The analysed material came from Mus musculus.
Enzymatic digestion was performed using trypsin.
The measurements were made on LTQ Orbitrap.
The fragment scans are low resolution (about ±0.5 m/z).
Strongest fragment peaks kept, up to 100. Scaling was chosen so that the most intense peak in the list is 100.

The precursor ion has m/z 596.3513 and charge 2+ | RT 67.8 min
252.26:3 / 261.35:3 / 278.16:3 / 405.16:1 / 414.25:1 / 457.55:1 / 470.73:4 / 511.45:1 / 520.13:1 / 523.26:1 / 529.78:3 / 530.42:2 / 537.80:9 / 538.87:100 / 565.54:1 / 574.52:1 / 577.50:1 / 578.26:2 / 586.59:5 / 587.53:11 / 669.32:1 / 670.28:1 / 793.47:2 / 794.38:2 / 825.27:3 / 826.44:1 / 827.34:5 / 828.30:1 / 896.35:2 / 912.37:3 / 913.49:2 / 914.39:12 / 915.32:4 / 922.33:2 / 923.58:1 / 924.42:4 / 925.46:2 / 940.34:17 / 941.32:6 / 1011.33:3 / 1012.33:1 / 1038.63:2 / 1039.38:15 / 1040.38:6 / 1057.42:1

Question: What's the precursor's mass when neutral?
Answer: (m/z − 1.00728) × 2 = 1190.688 Da.

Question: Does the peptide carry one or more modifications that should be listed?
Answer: Yes, modified as follows: a heavy SILAC label on R2 and a heavy SILAC label on K10.

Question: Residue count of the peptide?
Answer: Number of residues: 10.

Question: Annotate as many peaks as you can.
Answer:
- y2, 252.26
- y8, 914.39
- y9++, 538.87
- b2, 278.16
- b7, 827.34
- b8, 940.34
- b8++, 470.73
- b9, 1039.38
- y9-H2O++, 529.78
- a8, 912.37
- precursor-H2O++, 587.53
- b7 13C, 828.30
- y8 13C, 915.32
- b8 13C, 941.32
- b9 13C, 1040.38

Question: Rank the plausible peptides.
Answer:
#1 DR[Label:13C(6)]PFFTGLVK[Label:13C(6)] [0.99]

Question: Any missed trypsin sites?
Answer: No, none.

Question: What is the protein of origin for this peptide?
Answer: Nucleoside diphosphate kinase A (Nme1, P15532), residues 57 to 66; number of other genes with the same peptide: 1.